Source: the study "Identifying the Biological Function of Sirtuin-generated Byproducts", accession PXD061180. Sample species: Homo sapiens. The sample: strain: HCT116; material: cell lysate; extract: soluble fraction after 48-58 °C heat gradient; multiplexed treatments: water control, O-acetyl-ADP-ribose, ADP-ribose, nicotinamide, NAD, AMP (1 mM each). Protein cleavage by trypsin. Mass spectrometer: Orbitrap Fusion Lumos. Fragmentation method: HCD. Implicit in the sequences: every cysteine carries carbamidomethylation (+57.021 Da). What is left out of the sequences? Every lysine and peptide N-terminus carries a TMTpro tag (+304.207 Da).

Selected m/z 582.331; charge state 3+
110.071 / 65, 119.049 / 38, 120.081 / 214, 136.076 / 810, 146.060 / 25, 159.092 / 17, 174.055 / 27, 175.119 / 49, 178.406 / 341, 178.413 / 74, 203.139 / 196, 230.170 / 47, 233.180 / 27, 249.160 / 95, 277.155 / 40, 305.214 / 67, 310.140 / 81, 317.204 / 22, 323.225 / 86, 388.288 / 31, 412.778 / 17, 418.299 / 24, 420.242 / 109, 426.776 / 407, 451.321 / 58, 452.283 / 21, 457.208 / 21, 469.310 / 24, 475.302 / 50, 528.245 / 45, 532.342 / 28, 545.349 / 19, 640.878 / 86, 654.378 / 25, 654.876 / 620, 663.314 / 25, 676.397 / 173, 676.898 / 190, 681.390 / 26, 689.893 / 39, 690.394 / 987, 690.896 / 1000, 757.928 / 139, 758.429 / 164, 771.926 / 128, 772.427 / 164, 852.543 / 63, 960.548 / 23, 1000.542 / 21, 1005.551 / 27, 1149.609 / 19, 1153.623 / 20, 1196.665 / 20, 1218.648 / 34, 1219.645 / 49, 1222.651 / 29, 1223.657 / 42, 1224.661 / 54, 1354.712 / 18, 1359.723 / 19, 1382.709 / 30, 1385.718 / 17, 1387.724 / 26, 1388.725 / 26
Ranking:
1. DKPPDFAYLA [98%]
PTMs: only the fixed ones
Explained intensity: 69%
Backbone bonds with an ion: 6 of 9
From protein: RNA N(6)-adenosine-methyltransferase METTL16 (METTL16, Q86W50)
Location: 15-24
Neutral mass: 1743.971 Da
Specificity: one end was not made by the enzyme
Order not fixed by the main ion series: P4-F6, L9-A10
Peak annotations:
* 120.081 = Imm-F
* 136.076 = Imm-Y
* 203.139 = y2
* 249.160 = int YL-CO
* 277.155 = int YL
* 305.214 = cleaved tag
* 310.140 = int PPD
* 420.242 = b1
* 426.776 = b2^2
* 457.208 = int PPDF
* 475.302 = b3^2
* 528.245 = int PPDFA
* 654.876 = b6^2
* 681.390 = b7-H2O^2
* 690.394 = b7^2
* 690.896 = b7^2 iso1
* 771.926 = b8^2
* 772.427 = b8^2 iso1
* 852.543 = b2